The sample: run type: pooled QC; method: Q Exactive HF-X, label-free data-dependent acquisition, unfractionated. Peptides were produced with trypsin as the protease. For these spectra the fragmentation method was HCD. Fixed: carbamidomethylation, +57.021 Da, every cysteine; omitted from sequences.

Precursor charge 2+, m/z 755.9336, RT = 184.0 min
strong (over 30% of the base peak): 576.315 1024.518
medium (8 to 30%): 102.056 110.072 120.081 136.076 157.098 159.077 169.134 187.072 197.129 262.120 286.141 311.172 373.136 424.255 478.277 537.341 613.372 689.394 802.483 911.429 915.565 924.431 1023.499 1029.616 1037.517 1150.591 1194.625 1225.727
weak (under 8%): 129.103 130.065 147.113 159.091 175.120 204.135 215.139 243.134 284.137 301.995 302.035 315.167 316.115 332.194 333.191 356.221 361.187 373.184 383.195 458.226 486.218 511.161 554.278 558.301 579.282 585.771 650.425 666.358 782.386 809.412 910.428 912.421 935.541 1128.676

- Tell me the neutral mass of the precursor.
  1509.853 Da, from (m/z − 1.00728) × 2.

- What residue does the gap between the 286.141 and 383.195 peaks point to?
  The interval measures 97.054 and matches proline (P), residue mass 97.053.

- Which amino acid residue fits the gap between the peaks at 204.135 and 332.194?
  The gap is 128.059, which matches glutamine (Q), residue mass 128.059.

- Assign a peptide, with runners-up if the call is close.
  VGEPVNLLIPFQGK
P(correct): 99%

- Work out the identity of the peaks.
  y5 (576.315); y6 (689.394); y7 (802.483); imm F (120.081); y9 (1029.616); internal GE (187.072); y11²⁺ (613.372); internal PV-CO (169.134); internal PVN (311.172); internal PVNLL (537.341); y8 (915.565); internal PV (197.129); b2 (157.098); internal PVNL (424.255); internal GE-CO (159.077); y11 (1225.727); b3 (286.141); imm E (102.056); y2 (204.135); y1 (147.113); a2 (129.103); y3-NH3 (315.167); y3 (332.194); y10 (1128.676); b4 (383.195); internal PVNLLI (650.425); b6-NH3 (579.282); b9 (935.541)

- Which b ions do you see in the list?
  b2, b3, b4 and b9.

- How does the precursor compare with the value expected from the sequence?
  Compared with the calculated m/z (755.9350), the error amounts to -1.9 ppm.

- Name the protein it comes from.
  Myosin-binding protein C, cardiac-type (MYBPC3, Q14896), residues 987 to 1000.